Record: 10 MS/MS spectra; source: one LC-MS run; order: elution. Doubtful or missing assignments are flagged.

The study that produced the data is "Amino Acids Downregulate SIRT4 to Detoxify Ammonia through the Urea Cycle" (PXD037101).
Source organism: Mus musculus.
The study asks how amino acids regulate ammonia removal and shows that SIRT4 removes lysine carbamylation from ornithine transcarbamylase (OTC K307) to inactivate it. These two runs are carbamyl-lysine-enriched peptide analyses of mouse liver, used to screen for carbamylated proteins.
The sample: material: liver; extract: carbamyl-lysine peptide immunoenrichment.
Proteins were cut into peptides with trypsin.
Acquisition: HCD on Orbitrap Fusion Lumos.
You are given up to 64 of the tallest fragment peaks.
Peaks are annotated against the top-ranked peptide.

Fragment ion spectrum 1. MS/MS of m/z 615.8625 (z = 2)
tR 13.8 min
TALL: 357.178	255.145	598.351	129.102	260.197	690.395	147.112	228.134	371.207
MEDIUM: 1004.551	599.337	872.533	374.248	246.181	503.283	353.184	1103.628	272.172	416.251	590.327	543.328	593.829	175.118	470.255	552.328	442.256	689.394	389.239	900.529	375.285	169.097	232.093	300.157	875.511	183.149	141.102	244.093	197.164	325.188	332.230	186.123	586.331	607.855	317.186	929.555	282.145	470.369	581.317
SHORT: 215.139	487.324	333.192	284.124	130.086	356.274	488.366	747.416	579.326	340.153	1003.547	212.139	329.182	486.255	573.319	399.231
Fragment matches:
590.33	y_5+
175.12	y_1+
689.39	y_6+
1003.55	y_8+
First choice: KVEK(cam)VTISNR
Confidence in the match: doubtful
Next best: none in contention

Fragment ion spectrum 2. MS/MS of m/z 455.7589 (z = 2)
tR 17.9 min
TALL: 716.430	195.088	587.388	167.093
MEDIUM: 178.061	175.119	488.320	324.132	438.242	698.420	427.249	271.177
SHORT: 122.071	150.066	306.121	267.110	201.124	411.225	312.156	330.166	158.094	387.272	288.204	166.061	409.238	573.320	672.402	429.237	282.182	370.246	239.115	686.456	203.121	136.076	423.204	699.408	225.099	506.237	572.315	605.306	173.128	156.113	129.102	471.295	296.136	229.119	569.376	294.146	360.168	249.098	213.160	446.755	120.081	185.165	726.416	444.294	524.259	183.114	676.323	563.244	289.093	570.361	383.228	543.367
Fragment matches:
716.43	y_6+
195.09	b_2+
587.39	y_5+
167.09	a_2+
175.12	y_1+
488.32	y_4+
324.13	b_3+
698.42	y_6-H2O+
427.25	y_7++
271.18	y_2-NH3+
306.12	b_3-H2O+
267.11	int. HE
201.12	int. VT
312.16	int. EVT-H2O
330.17	int. EVT
158.09	y_1-NH3+
387.27	y_3+
288.20	y_2+
429.24	int. EVTV
370.25	y_3-NH3+
239.12	int. HE-CO
423.20	b_4+
699.41	y_6-NH3+
506.24	b_5-H2O+
605.31	b_6-H2O+
173.13	int. VT-CO
471.30	y_4-NH3+
296.14	a_3+
229.12	int. EV
569.38	y_5-H2O+
249.10	int. HE-H2O
213.16	int. VL
446.76	prec-H2O++
185.17	int. VL-CO
183.11	int. VT-H2O
570.36	y_5-NH3+
First choice: GHEVTVLR
Confidence in the match: confident
Next best: none in contention
Precursor mass error: +0.0 ppm

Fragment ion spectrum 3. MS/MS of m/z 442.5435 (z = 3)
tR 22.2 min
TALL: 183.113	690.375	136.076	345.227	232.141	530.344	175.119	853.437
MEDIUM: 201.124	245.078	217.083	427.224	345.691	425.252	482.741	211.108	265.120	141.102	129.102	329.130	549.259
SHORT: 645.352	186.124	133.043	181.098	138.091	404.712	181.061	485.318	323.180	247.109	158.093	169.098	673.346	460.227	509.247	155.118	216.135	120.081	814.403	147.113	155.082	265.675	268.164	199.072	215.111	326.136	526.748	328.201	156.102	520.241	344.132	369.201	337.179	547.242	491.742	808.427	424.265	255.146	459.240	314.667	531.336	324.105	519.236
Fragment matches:
690.38	y_5+
136.08	imm. Y
345.23	y_3+
232.14	y_2+
530.34	y_4+
175.12	y_1+
853.44	y_6+
201.12	a_2+
245.08	int. DE
217.08	int. DE-CO
427.22	y_6++
345.69	y_5++
482.74	y_7-H2O++
211.11	b_2-H2O+
549.26	y_8++
133.04	imm. C(cam)
158.09	y_1-NH3+
673.35	y_5-NH3+
265.68	y_4++
326.14	b_3-H2O+
328.20	y_3-NH3+
337.18	y_5-NH3++
491.74	y_7++
459.24	int. C(cam)K(cam)I
324.11	int. YC(cam)
First choice: EVDEYC(cam)K(cam)IGR
Confidence in the match: fairly confident
Next best: none in contention
Precursor mass error: +0.4 ppm
Organism: Mus musculus

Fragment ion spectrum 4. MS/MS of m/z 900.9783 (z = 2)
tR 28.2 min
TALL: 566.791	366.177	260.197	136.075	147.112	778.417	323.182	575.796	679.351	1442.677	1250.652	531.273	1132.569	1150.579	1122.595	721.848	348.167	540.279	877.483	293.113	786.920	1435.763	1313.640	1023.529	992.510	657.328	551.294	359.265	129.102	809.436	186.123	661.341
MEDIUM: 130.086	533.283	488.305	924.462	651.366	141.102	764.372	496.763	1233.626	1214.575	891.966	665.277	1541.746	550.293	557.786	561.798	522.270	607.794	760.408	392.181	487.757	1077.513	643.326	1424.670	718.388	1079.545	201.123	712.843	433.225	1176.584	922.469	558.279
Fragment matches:
566.79	b_10-H2O++
366.18	b_3+
260.20	y_2+
136.08	imm. Y
147.11	y_1+
778.42	b_6+
323.18	int. HK(cam)
575.80	b_10++
679.35	b_5+
1442.68	b_12+
1250.65	y_11+
531.27	b_9-H2O++
1132.57	b_10-H2O+
1150.58	b_10+
1122.60	y_10+
721.85	b_12++
348.17	b_3-H2O+
540.28	b_9++
877.48	b_7+
293.11	int. YE
786.92	y_13++
1435.76	y_12+
1313.64	b_11+
1023.53	y_9+
992.51	b_8+
657.33	b_11++
551.29	b_4+
359.27	y_3+
129.10	y_1-H2O+
809.44	y_7+
661.34	b_5-H2O+
130.09	y_1-NH3+
533.28	b_4-H2O+
488.31	y_4+
924.46	y_8+
651.37	y_5+
496.76	b_8++
1233.63	y_11-NH3+
891.97	prec-H2O++
1541.75	b_13+
561.80	y_10++
760.41	b_6-H2O+
392.18	int. YEV
487.76	b_8-H2O++
1424.67	b_12-H2O+
718.39	y_12++
1079.55	b_9+
201.12	a_2+
712.84	b_12-H2O++
First choice: EVHK(cam)QVVDSAYEVIK
Confidence in the match: fairly confident
Next best: none in contention
Precursor mass error: +0.2 ppm
Organism: Mus musculus

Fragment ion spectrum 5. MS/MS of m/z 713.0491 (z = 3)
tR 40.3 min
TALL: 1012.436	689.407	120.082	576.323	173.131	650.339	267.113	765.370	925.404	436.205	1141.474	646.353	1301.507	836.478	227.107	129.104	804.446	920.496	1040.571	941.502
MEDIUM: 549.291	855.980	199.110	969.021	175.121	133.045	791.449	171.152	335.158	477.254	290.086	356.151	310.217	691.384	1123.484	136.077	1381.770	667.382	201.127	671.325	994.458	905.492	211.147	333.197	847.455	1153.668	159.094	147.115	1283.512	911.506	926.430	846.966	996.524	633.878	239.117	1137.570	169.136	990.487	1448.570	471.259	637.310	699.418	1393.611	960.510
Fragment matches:
120.08	imm. F
173.13	a_2+
646.35	y_16+++
129.10	y_1-H2O+
804.45	y_6+
920.50	y_15++
1040.57	y_8+
941.50	y_7+
855.98	y_14++
969.02	y_16++
791.45	y_13++
356.15	int. PEE
691.38	y_11++
1381.77	y_11+
667.38	y_5+
201.13	b_2+
847.46	y_14-NH3++
1153.67	y_9+
147.12	y_1+
911.51	y_15-H2O++
846.97	y_14-H2O++
633.88	y_10++
471.26	y_7++
960.51	y_16-NH3++
First choice: SLPEETVDLIVHHTSFK(cam)K
Confidence in the match: leaning
Next best: none in contention

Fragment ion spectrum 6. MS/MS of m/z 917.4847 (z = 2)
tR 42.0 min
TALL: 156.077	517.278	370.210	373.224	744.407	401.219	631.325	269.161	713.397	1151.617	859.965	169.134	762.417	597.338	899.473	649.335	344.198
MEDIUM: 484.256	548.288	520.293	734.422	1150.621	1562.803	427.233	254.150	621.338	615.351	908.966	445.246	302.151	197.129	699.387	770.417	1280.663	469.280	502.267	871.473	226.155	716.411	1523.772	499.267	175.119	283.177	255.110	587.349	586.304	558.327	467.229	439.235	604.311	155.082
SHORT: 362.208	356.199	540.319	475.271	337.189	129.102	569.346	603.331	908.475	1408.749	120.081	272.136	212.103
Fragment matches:
1151.62	y_9+
548.29	y_4-H2O+
908.97	prec-NH3++
1280.66	y_10+
1523.77	y_12+
175.12	y_1+
155.08	b_2+
908.48	prec-H2O++
1408.75	y_11+
120.08	imm. F
212.10	b_3+
First choice: GPGVDKEPLN(deam)LFYVER
Confidence in the match: doubtful
Next best: none in contention

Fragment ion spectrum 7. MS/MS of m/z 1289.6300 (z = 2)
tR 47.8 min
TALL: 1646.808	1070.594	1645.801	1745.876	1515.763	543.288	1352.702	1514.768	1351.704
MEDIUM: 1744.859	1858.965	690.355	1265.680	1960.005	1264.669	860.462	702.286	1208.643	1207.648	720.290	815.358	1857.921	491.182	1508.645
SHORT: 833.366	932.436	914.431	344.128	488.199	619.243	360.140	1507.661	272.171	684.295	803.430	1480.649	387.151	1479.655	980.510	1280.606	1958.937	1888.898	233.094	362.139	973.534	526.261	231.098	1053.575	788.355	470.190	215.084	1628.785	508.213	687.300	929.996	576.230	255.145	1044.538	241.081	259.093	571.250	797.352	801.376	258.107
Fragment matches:
1646.81	y_15+ iso1
1070.59	y_10+
1645.80	y_15+
1745.88	y_16+ iso1
1515.76	y_14+ iso1
543.29	y_5+
1352.70	y_13+ iso1
1514.77	y_14+
1351.70	y_13+
1744.86	y_16+
690.36	y_6+
1265.68	y_12+ iso1
1264.67	y_12+
860.46	y_8+
702.29	b_6-H2O+
1208.64	y_11+ iso1
1207.65	y_11+
720.29	b_6+
815.36	b_7-H2O+
491.18	b_4+
833.37	b_7+
932.44	b_8+
914.43	b_8-H2O+
344.13	b_3-H2O+
488.20	int. TEEQ
619.24	b_5+
360.14	int. TEE
1507.66	b_13+
272.17	y_2+
803.43	y_7+
1480.65	a_13+ iso1
387.15	int. EEQ
1479.66	a_13+
1280.61	prec-NH3++
233.09	b_2+
362.14	b_3+
973.53	y_9+
526.26	y_5-NH3+
231.10	int. TE
1053.58	y_10-NH3+
215.08	b_2-H2O+
1628.79	y_15-NH3+
255.15	y_2-NH3+
241.08	int. EE-H2O
259.09	int. EE
258.11	int. EQ
First choice: MTEEQTLVMYSGHPLGLFPSSPR picked at isotope +1
Confidence in the match: confident
Next best: none in contention
Organism: Mus musculus

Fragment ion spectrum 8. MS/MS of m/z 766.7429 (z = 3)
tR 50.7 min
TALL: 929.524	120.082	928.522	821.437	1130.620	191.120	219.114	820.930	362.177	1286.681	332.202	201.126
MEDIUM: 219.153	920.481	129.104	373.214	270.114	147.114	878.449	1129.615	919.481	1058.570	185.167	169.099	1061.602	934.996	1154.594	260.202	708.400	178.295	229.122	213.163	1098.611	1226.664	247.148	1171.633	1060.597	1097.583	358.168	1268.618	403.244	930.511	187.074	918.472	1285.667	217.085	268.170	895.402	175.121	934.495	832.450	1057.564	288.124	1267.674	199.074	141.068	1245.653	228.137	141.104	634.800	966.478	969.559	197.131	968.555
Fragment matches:
120.08	imm. F
821.44	y_13++ iso1
191.12	a_2+
219.11	b_2+
820.93	y_13++
332.20	b_3+
129.10	y_1-H2O+
147.11	y_1+
935.00	y_15++ iso1
1154.59	y_9+
260.20	y_2+
930.51	y_7+
934.50	y_15++
1267.67	y_10+
First choice: AFIVLNPEFLSHDQE(cam)QLIK
Confidence in the match: doubtful
Next best: AFIVLNPEFLSHD(cam)QEQLIK - doubtful; AFIVLNPEFLSH(cam)DQEQLIK - doubtful
Localization is not certain.

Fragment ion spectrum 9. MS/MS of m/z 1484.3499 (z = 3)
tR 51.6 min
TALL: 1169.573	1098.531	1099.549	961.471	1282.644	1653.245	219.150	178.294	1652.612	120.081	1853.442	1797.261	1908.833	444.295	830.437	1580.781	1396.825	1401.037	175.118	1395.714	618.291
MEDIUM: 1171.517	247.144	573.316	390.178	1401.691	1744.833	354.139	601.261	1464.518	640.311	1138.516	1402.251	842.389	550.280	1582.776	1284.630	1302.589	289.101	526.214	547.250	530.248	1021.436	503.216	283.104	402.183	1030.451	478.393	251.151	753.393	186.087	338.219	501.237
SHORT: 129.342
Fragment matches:
1169.57	y_10+
1098.53	y_9+
961.47	y_8+
1282.64	y_11+
219.15	a_2+
120.08	imm. F
444.30	y_4+
830.44	y_7+
175.12	y_1+
1395.71	y_12+
618.29	b_6+
247.14	b_2+
601.26	b_6-NH3+
640.31	int. PEYIH
842.39	b_8-NH3+
547.25	b_5+
402.18	int. QLC(cam)
251.15	int. IH
753.39	y_13-H2O++
186.09	int. NA
First choice: FVEGNAQLC(cam)QPEYIHIC(cam)DGSEEEYGQLLAHMQEEGVIR picked at isotope +2
Confidence in the match: fairly confident
Next best: none in contention
Organism: Mus musculus

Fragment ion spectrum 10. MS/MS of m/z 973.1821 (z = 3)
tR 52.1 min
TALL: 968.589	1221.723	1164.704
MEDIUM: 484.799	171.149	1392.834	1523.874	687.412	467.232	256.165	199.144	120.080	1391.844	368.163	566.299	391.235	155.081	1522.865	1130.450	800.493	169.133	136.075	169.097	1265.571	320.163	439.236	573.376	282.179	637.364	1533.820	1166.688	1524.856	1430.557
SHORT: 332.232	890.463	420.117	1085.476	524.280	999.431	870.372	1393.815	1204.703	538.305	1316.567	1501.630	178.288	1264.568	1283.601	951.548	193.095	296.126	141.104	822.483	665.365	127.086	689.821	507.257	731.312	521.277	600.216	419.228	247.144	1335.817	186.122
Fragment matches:
968.59	y_9+
1221.72	y_12+
1164.70	y_11+
484.80	y_9++
171.15	a_2+
1523.87	y_15+ iso1
687.41	y_6+
467.23	int. VGYF
256.17	b_3+
199.14	b_2+
120.08	imm. F
1391.84	y_14+
566.30	b_5+
391.24	a_4+
155.08	int. GP
1522.87	y_15+
800.49	y_7+
136.08	imm. Y
169.10	int. PA
320.16	int. VGY
573.38	y_5+
282.18	int. PAI
332.23	y_2+
420.12	int. SGC(cam)D
524.28	int. PAINGA
1204.70	y_12-NH3+
538.31	a_5+
1264.57	b_12-H2O+
951.55	y_9-NH3+
141.10	int. PA-CO
665.37	b_6+
127.09	int. GP-CO
419.23	b_4+
247.14	int. FV
First choice: VVGYFVSGC(cam)DPTIMGIGPVPAINGALK(cam)K
Confidence in the match: leaning
Next best: VVGYFVSGC(cam)DPTIMGIGPVPAINGALKK(cam) - doubtful
Localization is not certain.